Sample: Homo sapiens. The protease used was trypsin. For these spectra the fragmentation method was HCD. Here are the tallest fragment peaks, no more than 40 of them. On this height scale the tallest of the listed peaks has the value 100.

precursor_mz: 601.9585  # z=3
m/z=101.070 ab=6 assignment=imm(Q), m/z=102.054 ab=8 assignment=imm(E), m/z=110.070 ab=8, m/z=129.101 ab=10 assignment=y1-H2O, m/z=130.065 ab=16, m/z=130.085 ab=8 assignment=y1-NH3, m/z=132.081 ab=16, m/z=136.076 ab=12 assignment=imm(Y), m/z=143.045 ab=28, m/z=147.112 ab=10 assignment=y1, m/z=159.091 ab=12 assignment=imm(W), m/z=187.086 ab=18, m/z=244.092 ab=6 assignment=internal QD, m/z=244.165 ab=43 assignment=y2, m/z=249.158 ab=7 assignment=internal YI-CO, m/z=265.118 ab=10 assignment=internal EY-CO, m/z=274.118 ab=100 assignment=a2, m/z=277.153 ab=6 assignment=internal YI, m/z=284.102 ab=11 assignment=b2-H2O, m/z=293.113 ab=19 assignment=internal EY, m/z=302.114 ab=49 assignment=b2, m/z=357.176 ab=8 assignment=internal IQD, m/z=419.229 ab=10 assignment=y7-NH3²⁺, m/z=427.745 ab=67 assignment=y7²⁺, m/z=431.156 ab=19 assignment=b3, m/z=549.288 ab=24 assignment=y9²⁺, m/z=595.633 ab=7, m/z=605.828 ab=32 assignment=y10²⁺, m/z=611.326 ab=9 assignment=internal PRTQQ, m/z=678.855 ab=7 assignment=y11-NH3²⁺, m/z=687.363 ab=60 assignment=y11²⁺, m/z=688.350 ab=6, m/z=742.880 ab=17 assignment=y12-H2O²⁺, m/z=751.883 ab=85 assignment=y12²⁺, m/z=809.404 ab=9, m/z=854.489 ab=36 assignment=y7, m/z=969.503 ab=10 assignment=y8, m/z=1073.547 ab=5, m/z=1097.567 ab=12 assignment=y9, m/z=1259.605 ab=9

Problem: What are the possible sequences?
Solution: DWEYIQDPRTQQPK, probability 99%

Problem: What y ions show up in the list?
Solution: y1, y2, y7, y8, y9, y10, y11 and y12.

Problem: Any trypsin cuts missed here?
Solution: 1; cleavage was missed after R9.

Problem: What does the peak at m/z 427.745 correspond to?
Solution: Identity of m/z 427.745: y7²⁺ - the last 7 residues (PRTQQPK), charge 2+.